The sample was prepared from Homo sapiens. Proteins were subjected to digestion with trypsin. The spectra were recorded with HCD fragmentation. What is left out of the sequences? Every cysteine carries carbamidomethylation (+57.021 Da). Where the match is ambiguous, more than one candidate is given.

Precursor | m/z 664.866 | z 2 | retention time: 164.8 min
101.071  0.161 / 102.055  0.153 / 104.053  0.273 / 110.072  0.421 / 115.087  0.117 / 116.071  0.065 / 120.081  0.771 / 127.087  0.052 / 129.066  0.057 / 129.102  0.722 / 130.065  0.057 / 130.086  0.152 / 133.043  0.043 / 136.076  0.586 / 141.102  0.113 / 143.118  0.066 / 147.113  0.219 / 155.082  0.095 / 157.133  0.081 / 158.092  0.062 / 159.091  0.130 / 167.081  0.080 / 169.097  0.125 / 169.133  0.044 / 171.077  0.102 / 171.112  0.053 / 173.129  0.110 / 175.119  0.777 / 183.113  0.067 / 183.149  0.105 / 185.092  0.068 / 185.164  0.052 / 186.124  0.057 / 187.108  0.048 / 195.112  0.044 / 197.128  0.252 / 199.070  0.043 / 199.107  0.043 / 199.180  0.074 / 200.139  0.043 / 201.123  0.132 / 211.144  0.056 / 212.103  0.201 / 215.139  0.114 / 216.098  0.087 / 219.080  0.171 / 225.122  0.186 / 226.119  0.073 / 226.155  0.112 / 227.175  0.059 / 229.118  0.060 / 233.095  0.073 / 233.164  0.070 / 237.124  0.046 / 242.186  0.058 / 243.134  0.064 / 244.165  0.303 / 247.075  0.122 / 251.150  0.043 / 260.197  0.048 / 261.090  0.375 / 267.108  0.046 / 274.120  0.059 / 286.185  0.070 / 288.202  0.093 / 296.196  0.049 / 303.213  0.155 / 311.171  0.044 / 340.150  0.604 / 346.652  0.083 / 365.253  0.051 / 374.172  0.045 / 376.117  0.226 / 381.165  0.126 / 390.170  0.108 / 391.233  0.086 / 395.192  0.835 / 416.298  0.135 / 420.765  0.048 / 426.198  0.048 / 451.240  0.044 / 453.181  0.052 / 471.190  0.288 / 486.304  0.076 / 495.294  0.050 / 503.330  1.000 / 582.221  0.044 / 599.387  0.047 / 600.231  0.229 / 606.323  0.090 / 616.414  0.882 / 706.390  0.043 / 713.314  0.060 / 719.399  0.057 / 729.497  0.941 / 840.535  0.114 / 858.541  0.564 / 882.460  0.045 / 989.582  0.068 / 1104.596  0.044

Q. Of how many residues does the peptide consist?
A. 11 residues.

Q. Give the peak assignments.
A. 175.119 [y1 +R], 303.213 [y2 +K], 416.298 [y3 +L], 503.330 [y4 +S], 616.414 [y5 +I], 729.497 [y6 +L], 365.253 [y6++], 858.541 [y7 +E], 989.582 [y8 +M], 495.294 [y8++], 225.122 [b2 +(pyro)-QL], 340.150 [b3 +D], 471.190 [b4 +M], 600.231 [b5 +E], 713.314 [b6 +L], 158.092 [y1-NH3], 286.185 [y2-NH3], 486.304 [y4-NH3], 599.387 [y5-NH3], 840.535 [y7-H2O], 420.765 [y7-H2O++], 453.181 [b4-H2O], 582.221 [b5-H2O], 197.128 [a2], 173.129 [int. IS-CO], 183.113 [int. IS-H2O], 199.180 [int. LI-CO], 201.123 [int. IS], 215.139 [int. EL-CO], 219.080 [int. DM-CO], 227.175 [int. LI], 229.118 [int. LD], 233.095 [int. ME-CO], 242.186 [int. LK], 243.134 [int. EL], 247.075 [int. DM], 261.090 [int. ME], 374.172 [int. MEL], 376.117 [int. DME], 101.071 [imm(Q)], 102.055 [imm(E)], 104.053 [imm(M)]

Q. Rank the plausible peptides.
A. (pyro)-QLDMELISLKR
Reliability: confident
Also possible: -

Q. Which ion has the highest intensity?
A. m/z 503.330: y4, the last 4 residues (SLKR), charge 1+.

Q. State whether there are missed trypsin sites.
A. 1 left uncut: after K10.

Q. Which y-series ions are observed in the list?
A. y1, y2, y3, y4, y5, y6, y7 and y8.